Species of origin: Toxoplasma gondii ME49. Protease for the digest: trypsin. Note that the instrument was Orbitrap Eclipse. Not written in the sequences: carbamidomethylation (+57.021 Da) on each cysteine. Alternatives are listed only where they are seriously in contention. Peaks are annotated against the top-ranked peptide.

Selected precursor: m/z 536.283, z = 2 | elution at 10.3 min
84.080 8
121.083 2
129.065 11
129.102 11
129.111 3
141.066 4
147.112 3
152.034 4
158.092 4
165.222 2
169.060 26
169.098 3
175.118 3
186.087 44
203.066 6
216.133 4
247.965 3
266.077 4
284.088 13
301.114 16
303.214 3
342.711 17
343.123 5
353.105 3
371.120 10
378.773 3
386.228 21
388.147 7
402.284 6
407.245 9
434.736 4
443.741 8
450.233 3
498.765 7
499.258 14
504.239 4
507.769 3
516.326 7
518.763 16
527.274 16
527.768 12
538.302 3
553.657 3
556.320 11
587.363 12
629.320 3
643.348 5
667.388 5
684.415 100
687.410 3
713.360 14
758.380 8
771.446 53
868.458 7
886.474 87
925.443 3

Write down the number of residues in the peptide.
The peptide is 10 residues long.

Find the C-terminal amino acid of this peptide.
Lysine, written K.

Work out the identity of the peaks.
84.080: imm K-NH3, 129.102: y1-H2O, 147.112: y1, 158.092: a2, 169.060: b2-NH3, 169.098: internal PA, 186.087: b2, 203.066: internal DS, 284.088: b3-NH3, 301.114: b3, 303.214: y2, 342.711: y6^2, 371.120: b4-NH3, 386.228: y7^2, 388.147: b4, 402.284: y3, 434.736: y8-H2O^2, 443.741: y8^2, 498.765: y9-H2O^2, 499.258: y9-NH3^2, 507.769: y9^2, 516.326: y4, 527.274: precursor-H2O^2, 527.768: precursor-NH3^2, 587.363: y5, 667.388: y6-NH3, 684.415: y6, 771.446: y7, 868.458: y8-H2O, 886.474: y8, 925.443: b9

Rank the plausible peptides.
GQDSPANVRK, very strong, 99%

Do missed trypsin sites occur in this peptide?
Yes, 1: after R9.